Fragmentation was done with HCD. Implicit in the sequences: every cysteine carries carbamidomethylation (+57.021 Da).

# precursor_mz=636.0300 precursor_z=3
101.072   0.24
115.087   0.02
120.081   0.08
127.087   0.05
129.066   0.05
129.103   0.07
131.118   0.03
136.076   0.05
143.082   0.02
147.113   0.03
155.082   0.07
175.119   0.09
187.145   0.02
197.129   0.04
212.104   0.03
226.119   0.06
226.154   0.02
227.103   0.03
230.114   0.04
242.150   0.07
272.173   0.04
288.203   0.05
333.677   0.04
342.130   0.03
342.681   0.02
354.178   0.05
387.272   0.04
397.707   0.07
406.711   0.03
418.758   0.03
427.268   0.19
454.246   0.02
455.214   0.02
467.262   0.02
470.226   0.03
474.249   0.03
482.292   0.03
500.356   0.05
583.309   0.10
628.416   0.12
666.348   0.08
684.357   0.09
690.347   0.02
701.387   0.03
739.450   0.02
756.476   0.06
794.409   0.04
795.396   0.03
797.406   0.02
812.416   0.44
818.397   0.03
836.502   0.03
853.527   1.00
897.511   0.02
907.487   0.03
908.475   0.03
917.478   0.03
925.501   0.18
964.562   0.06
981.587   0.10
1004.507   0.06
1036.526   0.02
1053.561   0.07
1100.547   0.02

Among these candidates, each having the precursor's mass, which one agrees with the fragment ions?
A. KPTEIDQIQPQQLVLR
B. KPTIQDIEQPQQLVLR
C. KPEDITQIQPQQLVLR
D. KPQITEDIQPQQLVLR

Option: C; peptide: KPEDITQIQPQQLVLR. b and y ions that find a matching peak: 16 for A, 12 for B, 18 for C and 14 for D.

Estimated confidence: very strong, 99%
Peaks accounted for: 175.119 (y1); 288.203 (y2); 387.272 (y3); 500.356 (y4); 628.416 (y5); 756.476 (y6); 853.527 (y7); 427.268 (y7^2); 981.587 (y8); 226.154 (b2); 470.226 (b4); 583.309 (b5); 684.357 (b6); 342.681 (b6^2); 812.416 (b7); 406.711 (b7^2); 925.501 (b8); 1053.561 (b9); 739.450 (y6-17); 836.502 (y7-17); 418.758 (y7-17^2); 964.562 (y8-17); 227.103 (b4-17^2); 666.348 (b6-18); 333.677 (b6-18^2); 794.409 (b7-18); 795.396 (b7-17); 397.707 (b7-18^2); 907.487 (b8-18); 908.475 (b8-17); 454.246 (b8-18^2); 1036.526 (b9-17); 897.511 (a8); 212.104 (int TQ-18); 226.119 (int QP); 230.114 (int TQ); 242.150 (int QI); 342.130 (int PED); 354.178 (int QPQ); 455.214 (int PEDI); 467.262 (int QIQP); 101.072 (Imm-Q)